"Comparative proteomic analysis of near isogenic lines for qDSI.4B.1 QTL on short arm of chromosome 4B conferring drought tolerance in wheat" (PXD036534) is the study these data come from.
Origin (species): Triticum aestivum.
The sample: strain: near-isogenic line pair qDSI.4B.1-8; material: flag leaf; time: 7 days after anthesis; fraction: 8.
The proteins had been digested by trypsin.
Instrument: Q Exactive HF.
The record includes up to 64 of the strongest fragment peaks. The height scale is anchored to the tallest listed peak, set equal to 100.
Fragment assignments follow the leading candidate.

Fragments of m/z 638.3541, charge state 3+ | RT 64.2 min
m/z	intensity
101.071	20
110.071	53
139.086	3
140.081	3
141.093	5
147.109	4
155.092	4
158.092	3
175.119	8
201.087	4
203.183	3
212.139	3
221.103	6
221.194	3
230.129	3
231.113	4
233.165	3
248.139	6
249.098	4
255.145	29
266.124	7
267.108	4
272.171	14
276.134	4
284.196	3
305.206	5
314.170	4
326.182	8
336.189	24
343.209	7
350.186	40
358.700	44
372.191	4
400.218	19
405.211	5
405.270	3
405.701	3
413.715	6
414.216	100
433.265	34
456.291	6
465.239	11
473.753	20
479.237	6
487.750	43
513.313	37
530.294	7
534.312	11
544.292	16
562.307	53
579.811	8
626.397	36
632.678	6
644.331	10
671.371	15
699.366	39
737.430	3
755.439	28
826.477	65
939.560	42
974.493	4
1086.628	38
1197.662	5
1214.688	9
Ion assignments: [(175.119, "y(1)"), (272.171, "y(2)"), (343.209, "y(3)"), (456.291, "y(4)"), (513.313, "y(5)"), (626.397, "y(6)"), (755.439, "y(7)"), (826.477, "y(8)"), (939.560, "y(9)"), (1086.628, "y(10)"), (1214.688, "y(11)"), (433.265, "b(1)"), (562.307, "b(2)"), (699.366, "b(3)"), (350.186, "b(3)^2"), (414.216, "b(4)^2"), (974.493, "b(5)"), (487.750, "b(5)^2"), (544.292, "b(6)^2"), (579.811, "b(7)^2"), (644.331, "b(8)^2"), (158.092, "y(1)-NH3"), (255.145, "y(2)-NH3"), (326.182, "y(3)-NH3"), (737.430, "y(7)-H2O"), (1197.662, "y(11)-NH3"), (405.211, "b(4)-H2O^2"), (405.701, "b(4)-NH3^2"), (479.237, "b(5)-NH3^2"), (405.270, "a(1)"), (534.312, "a(2)"), (671.371, "a(3)"), (632.678, "parent-NH3^3"), (201.087, "internal AE"), (248.139, "internal QF-CO"), (249.098, "internal EH-H2O"), (266.124, "internal HQ"), (267.108, "internal EH"), (276.134, "internal QF"), (284.196, "internal LGL"), (314.170, "internal LAE"), (101.071, "Imm-Q"), (110.071, "Imm-H")]
Proposed peptides: {"[iTRAQ8plex]-QEHQFLAELGLAPR": 0.99}
Error: -3.6 ppm; Intensity explained: 82%; Backbone bonds with an ion: 13 of 13; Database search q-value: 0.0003; Precursor neutral mass: 1912.040 Da; Order taken from the database: none